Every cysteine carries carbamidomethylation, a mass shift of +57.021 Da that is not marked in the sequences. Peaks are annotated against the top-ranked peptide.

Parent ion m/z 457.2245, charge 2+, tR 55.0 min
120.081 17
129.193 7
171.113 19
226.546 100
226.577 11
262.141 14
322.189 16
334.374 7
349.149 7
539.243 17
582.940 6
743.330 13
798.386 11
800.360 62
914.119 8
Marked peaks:
mz,ion
262.141,y2 +DK
539.243,y4 +SW(+3.99)
743.330,y6 +GF
800.360,y7 +G
171.113,b2 +LG
349.149,internal-GGFS
120.081,Imm-F
ID: LGGFSW(+3.99)DK
Reliability: fairly high, 85%
Elemental formula: C42H60N10O13
Monoisotopic mass: 912.4341 Da
Explained intensity: 48%
Bonds covered: 4 of 7
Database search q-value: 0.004
Source protein: Peptide/nickel transport system substrate-binding protein (SAMN02745226_00411, A0A1M7S0N2)
Protein positions: 383-390
Organism: Fervidobacterium gondwanense
Measured neutral mass: 912.434 Da
Residues the ladder does not order: G3-F4, S5-W6, D7-K8

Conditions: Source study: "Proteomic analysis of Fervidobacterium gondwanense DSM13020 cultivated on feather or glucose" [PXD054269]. Species: Fervidobacterium gondwanense DSM 13020. Sample conditions: strain: DSM 13020; genome: CP126501. The digest was prepared with trypsin. The measurements were made on Orbitrap Exploris 480.